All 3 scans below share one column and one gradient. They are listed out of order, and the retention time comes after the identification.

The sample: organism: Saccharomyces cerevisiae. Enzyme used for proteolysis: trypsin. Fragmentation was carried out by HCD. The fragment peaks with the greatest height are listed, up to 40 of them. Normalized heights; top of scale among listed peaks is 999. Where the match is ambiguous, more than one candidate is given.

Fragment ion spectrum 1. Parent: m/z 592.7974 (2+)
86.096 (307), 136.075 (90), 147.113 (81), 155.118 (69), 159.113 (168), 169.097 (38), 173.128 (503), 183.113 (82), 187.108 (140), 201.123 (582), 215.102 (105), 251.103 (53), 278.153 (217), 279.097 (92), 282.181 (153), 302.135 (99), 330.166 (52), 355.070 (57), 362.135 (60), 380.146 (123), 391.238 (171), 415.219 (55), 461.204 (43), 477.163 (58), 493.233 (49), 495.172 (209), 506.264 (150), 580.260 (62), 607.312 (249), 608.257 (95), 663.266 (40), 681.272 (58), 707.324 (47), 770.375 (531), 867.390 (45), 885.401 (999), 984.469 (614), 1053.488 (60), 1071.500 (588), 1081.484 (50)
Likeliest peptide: LSVDYTDIMK [almost certain, 99%]
What each peak is: 86.10 immonium L/I; 136.08 immonium Y; 147.11 y1; 159.11 internal-SV-CO; 169.10 internal-SV-H2O; 173.13 a2; 183.11 b2-H2O; 187.11 internal-SV; 201.12 b2; 215.10 internal-VD; 251.10 internal-DY-CO; 278.15 y2; 279.10 internal-DY; 282.18 b3-H2O; 302.14 internal-SVD; 330.17 internal-TDI; 362.14 internal-DYT-H2O; 380.15 internal-DYT; 391.24 y3; 415.22 b4; 461.20 internal-TDIM; 493.23 internal-YTDI; 495.17 internal-DYTD; 506.26 y4; 607.31 y5; 770.38 y6; 867.39 y7-H2O; 885.40 y7; 984.47 y8; 1053.49 y9-H2O; 1071.50 y9
Elution time: 101.4 minutes

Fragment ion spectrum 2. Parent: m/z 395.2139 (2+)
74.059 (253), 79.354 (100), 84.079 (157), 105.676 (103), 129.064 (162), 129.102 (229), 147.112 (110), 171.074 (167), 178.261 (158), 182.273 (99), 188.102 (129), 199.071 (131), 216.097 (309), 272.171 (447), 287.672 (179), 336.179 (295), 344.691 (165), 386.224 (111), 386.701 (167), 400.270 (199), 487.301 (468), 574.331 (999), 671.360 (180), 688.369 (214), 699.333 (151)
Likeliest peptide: TNSSKPR [almost certain, 99%]
What each peak is: 74.06 a1; 188.10 a2; 199.07 b2-NH3; 216.10 b2; 272.17 y2; 287.67 y5++; 336.18 y6-NH3++; 344.69 y6++; 386.70 parent-NH3++; 400.27 y3; 487.30 y4; 574.33 y5; 671.36 y6-NH3; 688.37 y6
Elution time: 20.3 minutes

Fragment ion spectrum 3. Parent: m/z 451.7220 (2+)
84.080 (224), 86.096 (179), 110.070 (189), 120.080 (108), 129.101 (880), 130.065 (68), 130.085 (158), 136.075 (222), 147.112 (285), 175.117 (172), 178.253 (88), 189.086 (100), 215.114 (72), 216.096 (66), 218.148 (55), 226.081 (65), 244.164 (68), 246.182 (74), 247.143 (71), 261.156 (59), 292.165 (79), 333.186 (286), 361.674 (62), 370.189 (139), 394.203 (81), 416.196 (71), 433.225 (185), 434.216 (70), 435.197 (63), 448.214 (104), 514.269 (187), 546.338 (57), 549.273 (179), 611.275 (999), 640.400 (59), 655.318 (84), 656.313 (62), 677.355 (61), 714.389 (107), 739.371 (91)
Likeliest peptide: YKYN(deam)GTR [almost certain, 99%]
What each peak is: 84.08 immonium K-NH3; 136.08 immonium Y; 175.12 y1; 216.10 y4-NH3++; 292.17 b2; 333.19 y3; 361.67 y6-NH3++; 370.19 y6++; 448.21 y4; 611.28 y5; 739.37 y6
Elution time: 42.9 minutes